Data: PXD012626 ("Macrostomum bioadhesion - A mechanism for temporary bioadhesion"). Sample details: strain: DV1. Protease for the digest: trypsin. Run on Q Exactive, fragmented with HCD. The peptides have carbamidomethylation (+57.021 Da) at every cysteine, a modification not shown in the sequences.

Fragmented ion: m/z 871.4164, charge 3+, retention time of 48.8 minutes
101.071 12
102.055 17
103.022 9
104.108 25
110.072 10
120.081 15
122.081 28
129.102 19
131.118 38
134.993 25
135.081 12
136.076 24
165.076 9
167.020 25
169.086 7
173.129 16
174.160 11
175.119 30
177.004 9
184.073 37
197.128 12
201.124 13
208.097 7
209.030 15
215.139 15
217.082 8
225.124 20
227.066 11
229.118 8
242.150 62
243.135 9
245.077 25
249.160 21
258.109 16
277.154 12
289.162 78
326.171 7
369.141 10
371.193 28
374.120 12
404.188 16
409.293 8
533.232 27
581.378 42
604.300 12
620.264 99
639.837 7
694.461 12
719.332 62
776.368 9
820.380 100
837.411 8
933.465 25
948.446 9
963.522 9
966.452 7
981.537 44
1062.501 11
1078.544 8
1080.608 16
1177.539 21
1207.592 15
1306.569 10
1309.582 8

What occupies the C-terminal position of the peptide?
Arginine, i.e. R.

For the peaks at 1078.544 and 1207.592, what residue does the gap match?
The step is 129.048; glutamate (E) has residue mass 129.043 and matches it.

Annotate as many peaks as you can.
y1 +R 175.12
y2 +N 289.16
y3 +D 404.19
y4 +E 533.23
y5 +S 620.26
y6 +V 719.33
y7 +T 820.38
y8 +L 933.47
y9 +E 1062.50
y10 +D 1177.54
y11 +E 1306.57
b2 +LQ 242.15
b3 +E 371.19
b8 963.52
b9 +D 1078.54
b10 +E 1207.59
b10^2 604.30
b2-17 225.12
internal-TV-28 173.13
internal-LT-18 197.13
internal-TV 201.12
internal-LT 215.14
internal-SE 217.08
internal-DE-18 227.07
internal-LD 229.12
internal-EL 243.14
internal-DE 245.08
internal-QE 258.11
internal-EDE 374.12
imm. Q 101.07
imm. E 102.06
imm. H 110.07

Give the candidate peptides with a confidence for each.
LQELQTHLDEVEDELTVSEDNR
Estimated confidence: high
Likely interfering peptide: YLEEQVGDDIPPVLR, charge 2, m/z 871.95; its peaks: b2 277.15, y5 581.38, y6 694.46, y9 981.54, y10 1080.61